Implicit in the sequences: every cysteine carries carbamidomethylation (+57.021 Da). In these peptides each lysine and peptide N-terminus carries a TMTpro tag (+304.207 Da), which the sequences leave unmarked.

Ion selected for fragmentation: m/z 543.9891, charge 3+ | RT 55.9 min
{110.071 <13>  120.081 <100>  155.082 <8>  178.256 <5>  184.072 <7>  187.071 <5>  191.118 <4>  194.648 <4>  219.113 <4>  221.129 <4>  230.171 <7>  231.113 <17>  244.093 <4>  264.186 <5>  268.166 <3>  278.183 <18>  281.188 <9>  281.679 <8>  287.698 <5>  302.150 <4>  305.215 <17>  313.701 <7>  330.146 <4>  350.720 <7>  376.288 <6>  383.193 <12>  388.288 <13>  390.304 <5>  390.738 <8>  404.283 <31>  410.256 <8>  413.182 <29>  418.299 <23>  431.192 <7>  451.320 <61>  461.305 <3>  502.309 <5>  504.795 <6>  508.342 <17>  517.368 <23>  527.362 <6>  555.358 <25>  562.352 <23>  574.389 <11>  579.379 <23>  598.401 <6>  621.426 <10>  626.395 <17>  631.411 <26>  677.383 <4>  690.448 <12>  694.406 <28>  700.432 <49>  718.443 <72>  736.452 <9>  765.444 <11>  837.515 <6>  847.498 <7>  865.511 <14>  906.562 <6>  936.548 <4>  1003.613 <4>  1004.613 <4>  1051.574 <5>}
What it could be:
  VLGGSFADQK (prob. 99%)
Chemical formula: C61[13C]14H122N14[15N]4O21
Explained intensity: 61%
Peak labels: 120.08 = imm. F | 718.44 = b(5) | 451.32 = y(1) | 700.43 = b(5)-H2O | 404.28 = b(1) | 694.41 = y(3) | 631.41 = b(4) | 562.35 = y(2)-NH3 | 579.38 = y(2) | 517.37 = b(2) | 305.22 = cleaved tag | 865.51 = b(6) | 690.45 = a(5) | 765.44 = y(4) | 574.39 = b(3) | 281.68 = y(2)-NH3²⁺ | 847.50 = b(6)-H2O | 376.29 = a(1) | 837.52 = a(6) | 1051.57 = b(8) | 187.07 = int AD | 936.55 = b(7) | 244.09 = int DQ | 219.11 = int FA | 677.38 = y(3)-NH3 | 191.12 = int FA-CO

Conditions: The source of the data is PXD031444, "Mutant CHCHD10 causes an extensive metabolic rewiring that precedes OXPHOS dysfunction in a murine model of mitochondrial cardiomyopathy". Species: Mus musculus. Recorded for this sample: material: heart. The enzyme used for digestion was trypsin. Spectra were recorded on Orbitrap Fusion Lumos using HCD fragmentation.